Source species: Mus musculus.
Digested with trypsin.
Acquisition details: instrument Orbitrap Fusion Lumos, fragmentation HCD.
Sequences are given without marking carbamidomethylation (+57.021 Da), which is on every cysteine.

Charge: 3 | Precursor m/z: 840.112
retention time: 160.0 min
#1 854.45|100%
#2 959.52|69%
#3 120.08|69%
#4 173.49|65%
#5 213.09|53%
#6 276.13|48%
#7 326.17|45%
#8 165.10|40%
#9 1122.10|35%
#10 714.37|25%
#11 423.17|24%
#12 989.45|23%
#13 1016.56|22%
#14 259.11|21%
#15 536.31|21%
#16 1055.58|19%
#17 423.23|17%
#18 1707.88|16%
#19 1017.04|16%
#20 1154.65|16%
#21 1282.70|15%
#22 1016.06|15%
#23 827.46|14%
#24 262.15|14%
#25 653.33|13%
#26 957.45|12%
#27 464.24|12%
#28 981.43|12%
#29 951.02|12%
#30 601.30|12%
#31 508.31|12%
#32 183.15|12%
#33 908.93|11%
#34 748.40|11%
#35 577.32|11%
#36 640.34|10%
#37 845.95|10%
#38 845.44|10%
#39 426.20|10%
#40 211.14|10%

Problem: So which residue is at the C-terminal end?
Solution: Lysine [K].

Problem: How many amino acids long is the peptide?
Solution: Residues: 22.

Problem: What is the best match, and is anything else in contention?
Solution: FQPDLPLPDNVQVEVIHIESTK
How sure: confident, 99%

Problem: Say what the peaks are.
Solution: 854.45 y15^2; 959.52 y17^2; 120.08 immonium F; 213.09 int PD; 276.13 b2; 326.17 int PDL; 1122.10 y20^2; 714.37 y6; 1016.56 y18^2 isotope; 259.11 b2-17; 536.31 int PDLPL; 1055.58 y9; 423.23 int PDLP; 1707.88 y15; 1154.65 y10; 1282.70 y11; 1016.06 y18^2; 827.46 y7; 464.24 y4; 601.30 b5; 183.15 int LP-28; 748.40 y13^2; 577.32 y5; 845.95 y15-17^2; 845.44 y15-18^2; 426.20 int PDNV; 211.14 int LP

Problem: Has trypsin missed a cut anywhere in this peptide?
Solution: Count: 0.

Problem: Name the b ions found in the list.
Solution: b2 and b5.

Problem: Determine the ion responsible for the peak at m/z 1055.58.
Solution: m/z 1055.58 corresponds to y9, i.e. the last 9 residues (EVIHIESTK), charge 1+.